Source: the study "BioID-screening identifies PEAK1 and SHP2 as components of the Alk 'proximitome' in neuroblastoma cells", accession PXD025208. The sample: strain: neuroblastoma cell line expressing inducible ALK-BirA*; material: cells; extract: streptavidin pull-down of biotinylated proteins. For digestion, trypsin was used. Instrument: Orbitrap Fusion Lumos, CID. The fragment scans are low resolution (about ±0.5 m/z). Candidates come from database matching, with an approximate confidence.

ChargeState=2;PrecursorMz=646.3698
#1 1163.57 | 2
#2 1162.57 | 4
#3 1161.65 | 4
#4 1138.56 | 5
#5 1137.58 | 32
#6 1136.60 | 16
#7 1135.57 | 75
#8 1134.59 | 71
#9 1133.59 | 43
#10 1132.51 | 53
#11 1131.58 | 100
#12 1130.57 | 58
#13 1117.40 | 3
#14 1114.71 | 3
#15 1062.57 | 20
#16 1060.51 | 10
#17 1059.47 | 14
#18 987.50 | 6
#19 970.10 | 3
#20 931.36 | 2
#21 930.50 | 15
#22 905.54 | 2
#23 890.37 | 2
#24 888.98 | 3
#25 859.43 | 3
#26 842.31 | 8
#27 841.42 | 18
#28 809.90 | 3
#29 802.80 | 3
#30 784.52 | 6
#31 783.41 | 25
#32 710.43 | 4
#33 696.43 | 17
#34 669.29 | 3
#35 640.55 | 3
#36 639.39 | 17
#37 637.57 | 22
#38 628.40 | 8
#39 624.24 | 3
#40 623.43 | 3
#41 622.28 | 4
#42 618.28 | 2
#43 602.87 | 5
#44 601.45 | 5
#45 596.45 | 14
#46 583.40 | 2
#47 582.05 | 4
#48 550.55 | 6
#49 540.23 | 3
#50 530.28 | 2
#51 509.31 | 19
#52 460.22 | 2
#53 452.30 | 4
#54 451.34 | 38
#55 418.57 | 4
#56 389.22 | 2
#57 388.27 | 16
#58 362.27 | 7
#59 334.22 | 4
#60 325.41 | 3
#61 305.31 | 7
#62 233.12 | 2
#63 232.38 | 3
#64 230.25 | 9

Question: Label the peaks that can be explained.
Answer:
m/z 334.22: a1
m/z 362.27: b1
m/z 451.34: y1
m/z 452.30: y1 isotope
m/z 509.31: b2
m/z 596.45: b3
m/z 622.28: y3-NH3
m/z 637.57: parent-H2O 2+
m/z 639.39: y3
m/z 640.55: y3 isotope
m/z 696.43: y4
m/z 710.43: b5
m/z 783.41: y5
m/z 784.52: y5 isotope
m/z 841.42: b6
m/z 842.31: b6 isotope
m/z 930.50: y6
m/z 931.36: y6 isotope

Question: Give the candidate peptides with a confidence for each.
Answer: (+304.21)-GFSGGMK(+304.21) (high, 99%)

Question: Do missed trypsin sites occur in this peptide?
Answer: No.

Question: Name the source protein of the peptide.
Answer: Acetyl-CoA carboxylase 1 (ACACA, Q13085), residues 2048 to 2054 (not unique: other genes encoding it, 1).

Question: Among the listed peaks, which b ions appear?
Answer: b1, b2, b3, b5 and b6.

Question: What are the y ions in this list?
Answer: y1, y3, y4, y5 and y6.